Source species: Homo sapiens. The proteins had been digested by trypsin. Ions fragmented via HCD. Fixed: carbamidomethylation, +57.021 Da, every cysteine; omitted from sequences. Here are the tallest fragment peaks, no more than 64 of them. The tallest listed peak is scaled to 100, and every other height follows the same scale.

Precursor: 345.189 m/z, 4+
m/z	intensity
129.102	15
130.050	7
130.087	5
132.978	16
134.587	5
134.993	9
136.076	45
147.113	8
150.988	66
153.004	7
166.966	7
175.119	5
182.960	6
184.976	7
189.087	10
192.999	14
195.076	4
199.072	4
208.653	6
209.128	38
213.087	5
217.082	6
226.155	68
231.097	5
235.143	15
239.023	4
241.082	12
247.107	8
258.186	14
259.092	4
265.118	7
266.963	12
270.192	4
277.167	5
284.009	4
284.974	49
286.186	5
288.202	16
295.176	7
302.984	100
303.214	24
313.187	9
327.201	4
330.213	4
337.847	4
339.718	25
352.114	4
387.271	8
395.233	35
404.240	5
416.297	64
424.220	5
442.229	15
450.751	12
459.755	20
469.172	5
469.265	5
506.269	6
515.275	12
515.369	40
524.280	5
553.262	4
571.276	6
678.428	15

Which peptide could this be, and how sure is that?
KPSEEEYVIRK
Match confidence: 0.99
Could also be: none in contention

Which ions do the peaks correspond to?
b2 226.155 | y3 416.297 | imm. Y 136.076 | y4 515.369 | b2-NH3 209.128 | y6-H2O++ 395.233 | y5++ 339.718 | y2 303.214 | y7-H2O++ 459.755 | b4 442.229 | y1-H2O 129.102 | y5 678.428 | y4++ 258.186 | EE-H2O internal 241.082 | SE-CO internal 189.087 | b3 313.187 | y1 147.113 | b3-H2O 295.176 | SE internal 217.082 | b5 571.276 | y3++ 208.653 | y6++ 404.240 | b4-H2O 424.220 | y8-H2O++ 524.280 | EE-CO internal 231.097 | y1-NH3 130.087 | y2-NH3 286.186 | b5-H2O 553.262 | IR internal 270.192 | SE-H2O internal 199.072 | EE internal 259.092